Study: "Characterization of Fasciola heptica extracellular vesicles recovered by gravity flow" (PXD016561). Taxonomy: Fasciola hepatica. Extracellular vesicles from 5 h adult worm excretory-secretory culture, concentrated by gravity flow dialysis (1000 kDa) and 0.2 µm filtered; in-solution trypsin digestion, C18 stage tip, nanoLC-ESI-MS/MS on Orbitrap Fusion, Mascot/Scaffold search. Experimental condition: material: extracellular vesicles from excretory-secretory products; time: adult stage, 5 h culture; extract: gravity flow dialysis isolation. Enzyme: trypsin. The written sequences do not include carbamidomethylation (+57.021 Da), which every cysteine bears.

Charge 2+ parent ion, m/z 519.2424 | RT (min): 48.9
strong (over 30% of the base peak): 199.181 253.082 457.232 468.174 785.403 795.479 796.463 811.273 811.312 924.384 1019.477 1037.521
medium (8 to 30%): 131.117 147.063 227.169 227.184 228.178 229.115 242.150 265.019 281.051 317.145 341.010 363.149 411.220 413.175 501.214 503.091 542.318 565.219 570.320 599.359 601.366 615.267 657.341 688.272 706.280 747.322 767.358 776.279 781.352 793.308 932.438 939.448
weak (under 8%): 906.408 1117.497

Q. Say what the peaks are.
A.
mz,ion
253.082,y2
468.174,y4
811.312,y7
924.384,y8
457.232,b4
570.320,b5
657.341,b6
785.403,b7
932.438,b8
317.145,y3-CH4SO
793.308,y7-H2O
199.181,a2
542.318,a5

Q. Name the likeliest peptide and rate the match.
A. IIDDLSQM[Oxidation]S (99%)

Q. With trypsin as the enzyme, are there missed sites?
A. Zero.

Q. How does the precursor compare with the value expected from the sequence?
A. A theoretical m/z of 519.2446 puts the error at -4.3 ppm.

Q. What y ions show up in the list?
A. y2, y4, y7 and y8.